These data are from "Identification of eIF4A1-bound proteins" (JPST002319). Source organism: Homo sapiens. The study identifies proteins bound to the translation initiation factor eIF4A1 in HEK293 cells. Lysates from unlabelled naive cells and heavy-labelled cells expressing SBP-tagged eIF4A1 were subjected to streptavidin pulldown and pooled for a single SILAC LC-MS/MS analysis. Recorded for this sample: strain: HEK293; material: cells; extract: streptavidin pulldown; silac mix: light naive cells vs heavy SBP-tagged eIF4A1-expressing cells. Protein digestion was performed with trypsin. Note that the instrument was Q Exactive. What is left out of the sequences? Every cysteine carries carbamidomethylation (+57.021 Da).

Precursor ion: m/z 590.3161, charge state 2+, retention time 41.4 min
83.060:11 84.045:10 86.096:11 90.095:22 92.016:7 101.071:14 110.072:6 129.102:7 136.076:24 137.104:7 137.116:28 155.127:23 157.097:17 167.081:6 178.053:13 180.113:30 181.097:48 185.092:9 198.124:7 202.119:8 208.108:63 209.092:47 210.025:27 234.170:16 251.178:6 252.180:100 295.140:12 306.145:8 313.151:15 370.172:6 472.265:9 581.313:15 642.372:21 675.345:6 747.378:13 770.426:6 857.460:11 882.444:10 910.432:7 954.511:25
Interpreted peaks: 155.127 = y_1 +K(+8) | 252.180 = y_2 +P | 472.265 = y_4 +GY | 642.372 = y_6 +GL | 770.426 = y_7 +Q | 857.460 = y_8 +S | 954.511 = y_9 +P | 137.116 = y_1-18 | 234.170 = y_2-18 | 208.108 = b_2-18 | 209.092 = b_2-17 | 306.145 = b_3-17 | 747.378 = b_8-18 | 101.071 = a_1 | 198.124 = a_2 | 581.313 = prec-18(2+) | 157.097 = int. PS-28 | 167.081 = int. PS-18 | 185.092 = int. PS | 295.140 = int. PSQ-18 | 313.151 = int. PSQ | 370.172 = int. PSQG | 84.045 = imm Q-17 | 86.096 = imm L/I | 136.076 = imm Y
First choice: QPPSQGLGYPK(+8) [firm, 99%]
Modified residues: a heavy SILAC label on K11
Molecular formula: C47[13C]6H82N12[15N]2O16
Precursor error: +0.1 ppm
Cleavages seen: 7 of 10
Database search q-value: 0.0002
Protein: Protein PRRC2A (PRRC2A, P48634)
Protein positions: 628-638
Measured neutral mass: 1178.618 Da
Order not shown by the fragments: Q1-P2, G6-L7, G8-Y9